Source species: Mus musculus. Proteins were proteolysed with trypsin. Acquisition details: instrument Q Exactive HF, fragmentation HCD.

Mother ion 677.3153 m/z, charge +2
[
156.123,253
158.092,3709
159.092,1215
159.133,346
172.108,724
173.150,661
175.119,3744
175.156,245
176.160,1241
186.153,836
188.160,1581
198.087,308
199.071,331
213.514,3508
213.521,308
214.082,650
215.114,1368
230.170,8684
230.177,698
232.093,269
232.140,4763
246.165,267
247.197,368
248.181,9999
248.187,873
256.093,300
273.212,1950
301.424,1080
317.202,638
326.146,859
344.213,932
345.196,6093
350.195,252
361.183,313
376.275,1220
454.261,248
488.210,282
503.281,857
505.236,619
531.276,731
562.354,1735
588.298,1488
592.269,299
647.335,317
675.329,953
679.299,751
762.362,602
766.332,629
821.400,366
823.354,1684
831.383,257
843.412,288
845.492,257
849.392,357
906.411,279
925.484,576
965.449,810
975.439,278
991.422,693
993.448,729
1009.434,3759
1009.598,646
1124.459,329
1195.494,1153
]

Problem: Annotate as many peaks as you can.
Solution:
y1 +R: 175.119
y2 +G: 232.140
y3 +Q(deam): 361.183
y5 +GS: 505.236
y6 +S: 592.269
y7 +S: 679.299
y8 +S: 766.332
y9 +G: 823.354
y10 +W: 1009.434
b1 +(tmt)-D: 345.196
b2 +W: 531.276
b3 +G: 588.298
b4 +S: 675.329
b5 +S: 762.362
b6 +S: 849.392
b7 +G: 906.411
b8 +S: 993.448
y1-NH3: 158.092
y2-NH3: 215.114
y5-NH3: 488.210
y10-H2O: 991.422
b6-H2O: 831.383
b8-H2O: 975.439
a1: 317.202
a2: 503.281
a4: 647.335
a6: 821.400
a8: 965.449
int. GSS-H2O: 214.082
int. GSS: 232.093
Imm-W: 159.092
intact tag: 230.170

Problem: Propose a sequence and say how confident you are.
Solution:
1. (tmt)-DWGSSSGSQ(deam)GR, 99%

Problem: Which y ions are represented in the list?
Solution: y1, y2, y3, y5, y6, y7, y8, y9 and y10.

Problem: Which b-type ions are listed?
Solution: b1, b2, b3, b4, b5, b6, b7 and b8.

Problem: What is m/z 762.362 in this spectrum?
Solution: Ion b5 is the peak at m/z 762.362: the first 5 residues (DWGSS), charge 1+.

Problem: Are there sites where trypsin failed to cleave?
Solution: No missed sites.